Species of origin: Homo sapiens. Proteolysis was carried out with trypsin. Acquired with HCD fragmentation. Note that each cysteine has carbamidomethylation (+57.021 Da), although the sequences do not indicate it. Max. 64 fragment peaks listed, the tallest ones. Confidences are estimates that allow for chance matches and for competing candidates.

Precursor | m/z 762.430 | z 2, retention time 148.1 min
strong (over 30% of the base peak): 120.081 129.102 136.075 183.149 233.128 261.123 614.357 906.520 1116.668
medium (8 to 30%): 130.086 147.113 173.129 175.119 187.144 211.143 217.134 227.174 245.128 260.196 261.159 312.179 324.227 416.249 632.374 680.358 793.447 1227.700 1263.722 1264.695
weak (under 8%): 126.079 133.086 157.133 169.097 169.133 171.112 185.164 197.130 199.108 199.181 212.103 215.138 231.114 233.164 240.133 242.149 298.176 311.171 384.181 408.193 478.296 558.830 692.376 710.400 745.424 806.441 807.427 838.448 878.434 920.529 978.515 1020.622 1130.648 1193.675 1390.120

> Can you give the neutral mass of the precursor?
That works out to 1522.845 Da: (m/z − 1.00728) × 2.

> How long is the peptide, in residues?
13 residues in total.

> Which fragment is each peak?
147.11 → y1 +K
260.20 → y2 +L
478.30 → y4 +AF
680.36 → y6 +N[Deamidated]S
793.45 → y7 +I
906.52 → y8 +L
1116.67 → y10 +PI
558.83 → y10(2+)
1263.72 → y11 +F
632.37 → y11(2+)
261.12 → b2 +YP
408.19 → b3 +F
129.10 → y1-H2O
130.09 → y1-NH3
233.13 → a2
183.15 → int PI-CO
199.18 → int IL-CO
211.14 → int PI
217.13 → int PF-CO
227.17 → int IL
233.16 → int FL-CO
245.13 → int PF
261.16 → int FL
324.23 → int PIL
120.08 → imm(F)
136.08 → imm(Y)

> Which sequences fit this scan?
YPFPILIN[Deamidated]SAFLK
Chance of being right: 99%

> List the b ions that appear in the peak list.
b2 and b3.

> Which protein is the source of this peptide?
Integrator complex subunit 7 (INTS7, Q9NVH2), residues 55 to 67.

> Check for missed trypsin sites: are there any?
No missed sites.

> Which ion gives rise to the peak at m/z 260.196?
At m/z 260.196 the ion is y2, which denotes the last 2 residues (LK), charge 1+.